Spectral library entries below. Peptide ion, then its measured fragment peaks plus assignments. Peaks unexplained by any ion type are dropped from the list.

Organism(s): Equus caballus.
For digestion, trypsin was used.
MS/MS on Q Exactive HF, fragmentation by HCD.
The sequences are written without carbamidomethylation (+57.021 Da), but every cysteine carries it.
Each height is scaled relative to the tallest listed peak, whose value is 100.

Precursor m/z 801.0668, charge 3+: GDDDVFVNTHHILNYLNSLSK
173.056 35 <b2>
216.099 6 <internal NT>
216.135 6 <y2-18>
219.149 8 <internal VF-28>
231.061 19 <internal DD>
234.145 26 <y2>
247.145 6 <internal VF>
270.072 6 <b3-18>
288.083 32 <b3>
330.131 9 <internal DDV>
346.090 14 <internal DDD>
347.229 7 <y3>
385.100 18 <b4-18>
403.110 65 <b4>
434.263 12 <y4>
474.184 30 <a5>
484.169 7 <b5-18>
490.215 6 <internal NTHH>
502.179 23 <b5>
548.305 18 <y5>
649.248 7 <b6>
651.367 5 <y11(2+)>
651.863 7 <y11(2+) 13C>
661.386 10 <y6>
719.890 9 <y12(2+)>
770.419 7 <y13(2+)>
770.914 8 <y13(2+) 13C>
818.931 6 <y14-17(2+)>
819.431 7 <y14-17(2+) 13C>
824.449 10 <y7>
827.438 21 <y14(2+)>
827.942 26 <y14(2+) 13C>
868.460 9 <y15-17(2+)>
876.977 26 <y15(2+)>
877.477 35 <y15(2+) 13C>
938.496 18 <y8>
950.508 58 <y16(2+)>
951.008 100 <y16(2+) 13C>
1000.045 11 <y17(2+)>
1000.539 17 <y17(2+) 13C>
1051.580 28 <y9>
1057.560 5 <y18(2+)>
1164.663 15 <y10>
1301.723 17 <y11>
1302.735 21 <y11 13C>
Chance of being right: 99%

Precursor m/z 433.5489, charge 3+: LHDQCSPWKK
147.113 51 <y1>
159.092 14 <immonium W>
223.156 16 <a2>
247.620 14 <b4(2+)>
251.151 51 <b2>
275.208 43 <y2>
279.674 30 <y4(2+)>
366.176 17 <b3>
395.854 51 <y9(3+)>
458.723 12 <y7-17(2+)>
461.288 19 <y3>
494.235 24 <b4>
524.747 20 <y8(2+)>
558.341 100 <y4>
593.278 36 <y9(2+)>
645.375 23 <y5>
654.269 16 <b5>
805.399 19 <y6>
Chance of being right: 99%

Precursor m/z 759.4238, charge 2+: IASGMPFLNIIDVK
157.133 17 <a2>
185.129 20 <b2>
198.087 6 <internal ASG-18>
216.098 6 <internal ASG>
246.182 12 <y2>
276.100 9 <internal SGM>
311.173 9 <b4-18>
329.183 9 <b4>
347.141 20 <internal ASGM>
358.215 6 <internal PFL>
361.202 8 <y3>
432.230 7 <a5>
442.219 6 <b5-18>
460.221 6 <b5>
474.292 7 <y4>
529.821 18 <y9(2+)>
585.338 19 <internal PFLNI>
701.415 13 <y6>
799.408 4 <b8-18>
814.490 15 <y7>
961.576 11 <y8>
1058.624 100 <y9>
1333.727 12 <y12>
Chance of being right: 99%